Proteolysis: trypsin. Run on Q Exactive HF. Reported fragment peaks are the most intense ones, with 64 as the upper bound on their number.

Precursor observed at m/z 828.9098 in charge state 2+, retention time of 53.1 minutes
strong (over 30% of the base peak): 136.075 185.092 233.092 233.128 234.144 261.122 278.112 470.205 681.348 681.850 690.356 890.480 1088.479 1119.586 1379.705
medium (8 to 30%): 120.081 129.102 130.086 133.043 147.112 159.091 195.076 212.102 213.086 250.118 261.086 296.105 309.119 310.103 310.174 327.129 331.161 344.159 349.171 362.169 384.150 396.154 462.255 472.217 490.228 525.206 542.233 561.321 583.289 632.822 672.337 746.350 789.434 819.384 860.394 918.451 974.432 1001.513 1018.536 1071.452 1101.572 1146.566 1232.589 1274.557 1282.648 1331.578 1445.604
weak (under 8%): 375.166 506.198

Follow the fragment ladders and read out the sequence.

A precursor at m/z 828.9098 with charge 2+ means a neutral mass of 1655.805 Da.

y fragments, read from the C-terminus, starting with one water and one proton (19.018):
y1 147.112: +128.094 = K
y2 234.144: +87.032 = S
y3 349.171: +115.027 = D
y4 462.255: +113.084 = L/I
y5 561.321: +99.066 = V
y7 789.434: +228.113 = possibly D + L/I, or E + V, or M + P (order not shown)
y8 890.480: +101.046 = T
y9 1018.536: +128.056 = Q
y10 1119.586: +101.050 = T
y11 1282.648: +163.062 = Y
y12 1379.705: +97.057 = P
Remainder from the last y ion to MH+: 277.11 = possibly N + Y (order not shown)

b ladder from the N-terminus, baseline proton = 1.007:
b2 278.112: +277.105 = possibly N + Y (order not shown)
b3 375.166: +97.054 = P

These steps get as far as (277.105 Da)PYTQT(228.113 Da)VLDSK, leaving the gaps open. Any L could be I.

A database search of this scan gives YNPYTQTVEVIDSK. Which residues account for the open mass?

277.105 Da is YN, whose residues add up to 277.106.
228.113 Da is VE, whose residues add up to 228.111.
Total: 1655.804 Da calculated, 1655.805 Da from the precursor.

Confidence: 99%
Annotation:
y1-H2O+	129.102
y1-NH3+	130.086
Y immonium	136.075
y1+	147.112
internal NP	212.102
internal PY-CO	233.128
y2+	234.144
a2+	250.118
b2-NH3+	261.086
internal PY	261.122
b2+	278.112
y3-H2O+	331.161
internal PYT-H2O	344.159
y3+	349.171
internal PYT	362.169
b3+	375.166
y4+	462.255
internal PYTQ	490.228
y5+	561.321
y11-H2O++	632.822
y12-H2O++	681.348
y12-H2O++ 13C	681.850
y7+	789.434
y8+	890.480
y9-NH3+	1001.513
y9+	1018.536
y10-H2O+	1101.572
y10+	1119.586
y11+	1282.648
y12+	1379.705